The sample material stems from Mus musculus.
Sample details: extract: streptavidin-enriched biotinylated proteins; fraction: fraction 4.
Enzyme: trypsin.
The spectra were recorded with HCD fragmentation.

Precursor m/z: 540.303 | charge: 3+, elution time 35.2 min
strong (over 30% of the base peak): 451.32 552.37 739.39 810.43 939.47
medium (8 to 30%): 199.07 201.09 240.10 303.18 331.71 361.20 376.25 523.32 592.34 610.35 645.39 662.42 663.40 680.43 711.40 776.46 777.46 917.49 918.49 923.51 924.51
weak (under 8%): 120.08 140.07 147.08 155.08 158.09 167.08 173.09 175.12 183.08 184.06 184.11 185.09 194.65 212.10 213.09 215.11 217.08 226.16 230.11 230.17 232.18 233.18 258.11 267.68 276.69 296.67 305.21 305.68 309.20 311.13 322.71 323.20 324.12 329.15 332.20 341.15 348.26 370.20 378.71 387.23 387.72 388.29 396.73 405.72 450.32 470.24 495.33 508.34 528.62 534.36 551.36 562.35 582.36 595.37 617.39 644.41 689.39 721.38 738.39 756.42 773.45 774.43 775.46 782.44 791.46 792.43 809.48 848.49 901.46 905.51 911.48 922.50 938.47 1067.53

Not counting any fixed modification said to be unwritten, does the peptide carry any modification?
Modified: yes (a TMTpro tag on the N-terminus and a TMTpro tag on K9).

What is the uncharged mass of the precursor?
Subtract 1.00728 from the m/z and multiply the result by 3: 1617.887 Da.

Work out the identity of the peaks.
451.32 is y1 +K[TMTpro]; 226.16 is y1^2; 552.37 is y2 +T; 276.69 is y2^2; 680.43 is y3 +Q; 376.25 is b1 +[TMTpro]-A; 523.32 is b2 +F; 610.35 is b3 +S; 739.39 is b4 +E; 810.43 is b5 +A; 939.47 is b6 +E; 1067.53 is b7 +Q; 534.36 is y2-18; 267.68 is y2-18^2; 662.42 is y3-18; 663.40 is y3-17; 331.71 is y3-18^2; 332.20 is y3-17^2; 791.46 is y4-18; 396.73 is y4-17^2; 592.34 is b3-18; 721.38 is b4-18; 348.26 is a1; 495.33 is a2; 582.36 is a3; 711.40 is a4; 782.44 is a5; 911.48 is a6; 173.09 is internal EA-28; 183.08 is internal EA-18; 199.07 is internal SE-18; 201.09 is internal EA; 212.10 is internal QT-18; 217.08 is internal SE; 230.11 is internal QT; 240.10 is internal EQ-18; 258.11 is internal EQ; 311.13 is internal AEQ-18; 329.15 is internal AEQ; 120.08 is Imm-F; 305.21 is whole tag

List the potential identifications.
[TMTpro]-AFSEAEQTK[TMTpro]
Probability: 99%

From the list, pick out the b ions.
b1, b2, b3, b4, b5, b6 and b7.

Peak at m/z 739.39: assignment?
m/z: 739.39 | Ion: b4 | Description: the first 4 residues (AFSE), charge 1+